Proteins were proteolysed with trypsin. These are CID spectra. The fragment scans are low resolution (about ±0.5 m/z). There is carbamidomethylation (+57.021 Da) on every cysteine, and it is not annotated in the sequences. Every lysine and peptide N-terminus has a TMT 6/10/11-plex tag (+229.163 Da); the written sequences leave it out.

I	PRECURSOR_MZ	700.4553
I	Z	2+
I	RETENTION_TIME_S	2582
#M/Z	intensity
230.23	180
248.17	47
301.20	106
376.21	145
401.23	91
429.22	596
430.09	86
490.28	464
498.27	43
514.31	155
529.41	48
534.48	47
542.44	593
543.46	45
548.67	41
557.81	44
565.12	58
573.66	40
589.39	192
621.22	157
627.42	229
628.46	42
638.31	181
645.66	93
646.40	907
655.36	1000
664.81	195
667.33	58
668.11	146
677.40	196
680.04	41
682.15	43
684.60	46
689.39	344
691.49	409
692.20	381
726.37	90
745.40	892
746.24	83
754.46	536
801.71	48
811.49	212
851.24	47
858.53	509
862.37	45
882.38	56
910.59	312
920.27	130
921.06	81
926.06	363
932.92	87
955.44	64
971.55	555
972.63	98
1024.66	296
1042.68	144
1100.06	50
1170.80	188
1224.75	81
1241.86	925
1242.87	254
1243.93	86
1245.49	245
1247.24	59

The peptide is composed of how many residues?
9 residues.

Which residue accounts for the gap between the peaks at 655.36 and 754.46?
They sit 99.10 apart, and that matches valine (V) (residue mass 99.07).

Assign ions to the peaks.
mz,ion
376.21,y1
490.28,y2
589.39,y3
646.40,y4
745.40,y5
858.53,y6
971.55,y7
301.20,b1
429.22,b2
542.44,b3
655.36,b4
754.46,b5
811.49,b6
910.59,b7
1024.66,b8
638.31,b4-NH3
401.23,a2
514.31,a3
627.42,a4
691.49,precursor-H2O(2+)
430.09,b2 iso1
543.46,b3 iso1
746.24,y5 iso1
972.63,y7 iso1

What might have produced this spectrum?
AQILVGVNK (prob. 0.99)